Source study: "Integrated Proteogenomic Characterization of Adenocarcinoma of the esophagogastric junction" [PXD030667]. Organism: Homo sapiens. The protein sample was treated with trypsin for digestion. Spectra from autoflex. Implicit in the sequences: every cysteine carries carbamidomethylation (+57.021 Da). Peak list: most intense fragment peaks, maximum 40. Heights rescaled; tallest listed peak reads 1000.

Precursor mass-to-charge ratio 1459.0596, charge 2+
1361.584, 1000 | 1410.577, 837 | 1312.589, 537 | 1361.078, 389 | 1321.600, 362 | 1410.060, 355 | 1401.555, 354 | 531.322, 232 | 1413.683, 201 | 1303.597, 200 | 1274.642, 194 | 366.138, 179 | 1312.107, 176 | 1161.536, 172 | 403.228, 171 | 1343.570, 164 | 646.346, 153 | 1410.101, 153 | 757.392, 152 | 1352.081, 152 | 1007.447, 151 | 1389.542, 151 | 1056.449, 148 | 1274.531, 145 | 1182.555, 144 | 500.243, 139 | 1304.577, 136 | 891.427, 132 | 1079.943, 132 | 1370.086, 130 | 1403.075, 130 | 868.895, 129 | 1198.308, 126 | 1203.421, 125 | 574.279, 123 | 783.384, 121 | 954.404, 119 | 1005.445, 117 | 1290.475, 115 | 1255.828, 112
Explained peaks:
531.32: y4
646.35: y5 +D
1005.45: y8 +DDE
1161.54: b10
1274.64: b11 +L
757.39: y6-H2O
1007.45: b9-NH3
1410.06: p-H3PO4^2
Proposed peptide: NMVDLVNTHHLHS[+79.9663]S[+79.9663]S[+79.9663]DDEDDRLK
Match probability: 0.50
Other contenders: none